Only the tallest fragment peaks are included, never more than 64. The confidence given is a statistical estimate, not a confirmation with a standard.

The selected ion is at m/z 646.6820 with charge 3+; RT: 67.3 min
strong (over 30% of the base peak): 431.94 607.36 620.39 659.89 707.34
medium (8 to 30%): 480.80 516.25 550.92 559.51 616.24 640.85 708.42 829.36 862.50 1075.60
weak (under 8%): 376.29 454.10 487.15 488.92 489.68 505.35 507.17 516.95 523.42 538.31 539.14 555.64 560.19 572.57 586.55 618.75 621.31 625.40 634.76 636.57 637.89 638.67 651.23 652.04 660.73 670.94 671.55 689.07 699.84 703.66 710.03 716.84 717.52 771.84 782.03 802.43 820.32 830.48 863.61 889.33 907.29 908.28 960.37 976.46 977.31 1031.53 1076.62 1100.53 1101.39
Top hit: [TMT6plex]-ELDELMASLSD[Dehydrated]FK[TMT6plex] (0.80) / [TMT6plex]-ELDELMASLS[Dehydrated]DFK[TMT6plex] (0.10)
The peaks do not settle the modification site.
From protein: Paxillin (PXN, P49023) | Observed mass: 1937.024 Da
Peak labels (best match):
| m/z | ion |
|---|---|
| 376.29 | y1 |
| 523.42 | y2 |
| 620.39 | y3 |
| 707.34 | y4 |
| 820.32 | y5 |
| 829.36 | b5 |
| 1031.53 | b7 |
| 516.25 | b7++ |
| 616.24 | b9++ |
| 659.89 | b10++ |
| 802.43 | y5-H2O |
| 550.92 | b8-H2O++ |
| 607.36 | b9-H2O++ |
| 480.80 | b6++ or y7-H2O++ |
| 559.51 | a3 or b8++ |
| 640.85 | precursor-H2O+++ |
| 621.31 | y3 M+1 |
| 830.48 | b5 M+1 |

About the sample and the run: Organism of origin: Homo sapiens. Sample conditions: material: cell line lysate. The peptides come from proteins digested with trypsin. Instrument: Orbitrap Fusion; fragmentation: CID. Fragment tolerance: 0.5 m/z.